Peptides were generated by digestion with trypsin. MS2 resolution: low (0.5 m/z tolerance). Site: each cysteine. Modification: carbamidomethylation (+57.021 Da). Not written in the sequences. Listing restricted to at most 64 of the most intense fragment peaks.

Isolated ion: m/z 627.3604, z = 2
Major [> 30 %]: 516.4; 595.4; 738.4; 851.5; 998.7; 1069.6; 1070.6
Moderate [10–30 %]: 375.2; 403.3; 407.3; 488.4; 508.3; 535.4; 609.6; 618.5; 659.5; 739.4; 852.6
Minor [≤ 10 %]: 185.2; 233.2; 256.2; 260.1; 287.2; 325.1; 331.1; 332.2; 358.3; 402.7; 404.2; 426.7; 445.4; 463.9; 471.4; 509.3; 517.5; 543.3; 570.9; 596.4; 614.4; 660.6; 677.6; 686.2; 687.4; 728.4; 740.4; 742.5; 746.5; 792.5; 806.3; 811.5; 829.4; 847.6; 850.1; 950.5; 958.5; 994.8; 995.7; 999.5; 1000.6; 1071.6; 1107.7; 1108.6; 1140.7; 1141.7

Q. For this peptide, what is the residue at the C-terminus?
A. Lysine, symbol K.

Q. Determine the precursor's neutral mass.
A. Neutral mass: 1252.706 Da; formula: (m/z − 1.00728) × 2.

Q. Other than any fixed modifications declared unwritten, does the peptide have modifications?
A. Yes. Modification list: methylation on E6.

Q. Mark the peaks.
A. 260.1 -> y2 +LK, 407.3 -> y3 +F, 508.3 -> y4 +T, 595.4 -> y5 +S, 738.4 -> y6 +E[Methyl], 851.5 -> y7 +L, 998.7 -> y8 +F, 1069.6 -> y9 +A, 535.4 -> y9²⁺, 1140.7 -> y10 +A, 570.9 -> y10²⁺, 185.2 -> b2 +LA, 256.2 -> b3 +A, 403.3 -> b4 +F, 516.4 -> b5 +L, 659.5 -> b6 +E[Methyl], 746.5 -> b7 +S, 847.6 -> b8 +T, 1107.7 -> b10 +FL, 728.4 -> b7-H2O, 375.2 -> a4, 488.4 -> a5, 618.5 -> parent-H2O²⁺, 404.2 -> b4+i, 509.3 -> y4+i, 517.5 -> b5+i, 596.4 -> y5+i, 660.6 -> b6+i, 739.4 -> y6+i, 852.6 -> y7+i, 999.5 -> y8+i, 1070.6 -> y9+i, 1108.6 -> b10+i, 1141.7 -> y10+i

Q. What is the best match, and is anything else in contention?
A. LAAFLE[Methyl]STFLK
Match probability: 90%
Alternatives: none

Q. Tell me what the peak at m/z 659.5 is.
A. m/z 659.5 is identified as b6, representing the first 6 residues (LAAFLE), charge 1+.

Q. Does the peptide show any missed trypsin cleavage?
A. No site was missed.

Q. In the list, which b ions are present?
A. b2, b3, b4, b5, b6, b7, b8 and b10.

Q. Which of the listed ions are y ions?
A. y2, y3, y4, y5, y6, y7, y8, y9 and y10.